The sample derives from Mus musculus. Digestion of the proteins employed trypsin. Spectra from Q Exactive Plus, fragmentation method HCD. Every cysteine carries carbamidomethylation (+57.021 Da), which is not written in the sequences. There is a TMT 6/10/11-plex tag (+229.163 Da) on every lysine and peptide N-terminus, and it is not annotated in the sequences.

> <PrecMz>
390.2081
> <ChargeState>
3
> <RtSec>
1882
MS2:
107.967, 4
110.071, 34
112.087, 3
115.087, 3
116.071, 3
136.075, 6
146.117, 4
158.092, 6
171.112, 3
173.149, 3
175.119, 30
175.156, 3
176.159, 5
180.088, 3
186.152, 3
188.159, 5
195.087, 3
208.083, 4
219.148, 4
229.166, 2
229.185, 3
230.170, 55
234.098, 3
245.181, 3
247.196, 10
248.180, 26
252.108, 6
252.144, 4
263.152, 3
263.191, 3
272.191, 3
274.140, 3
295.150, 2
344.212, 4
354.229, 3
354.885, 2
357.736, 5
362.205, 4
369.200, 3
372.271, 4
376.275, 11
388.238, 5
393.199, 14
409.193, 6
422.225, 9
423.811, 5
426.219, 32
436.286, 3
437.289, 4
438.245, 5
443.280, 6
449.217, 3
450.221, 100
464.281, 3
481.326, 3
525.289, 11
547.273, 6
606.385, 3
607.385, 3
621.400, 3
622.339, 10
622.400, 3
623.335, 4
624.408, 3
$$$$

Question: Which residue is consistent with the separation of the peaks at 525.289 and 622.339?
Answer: Here the gap is 97.050, a match for proline (P) with its residue mass of 97.053.

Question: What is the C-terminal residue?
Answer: Arginine, symbol R.

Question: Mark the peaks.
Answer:
110.071,immonium H
112.087,immonium R-NH3
158.092,y1-NH3
175.119,y1
195.087,internal GH
230.170,whole tag
252.108,internal GGH
295.150,y2-NH3
369.200,y3
393.199,b1
409.193,y4-NH3
422.225,a2
426.219,y4
450.221,b2
525.289,y5
547.273,b3
622.339,y6

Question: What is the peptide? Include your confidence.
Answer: {"M[Dioxidation]GPPVGGHR": "strong"}

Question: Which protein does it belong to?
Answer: Heterogeneous nuclear ribonucleoprotein L (Hnrnpl, Q8R081), residues 342 to 350.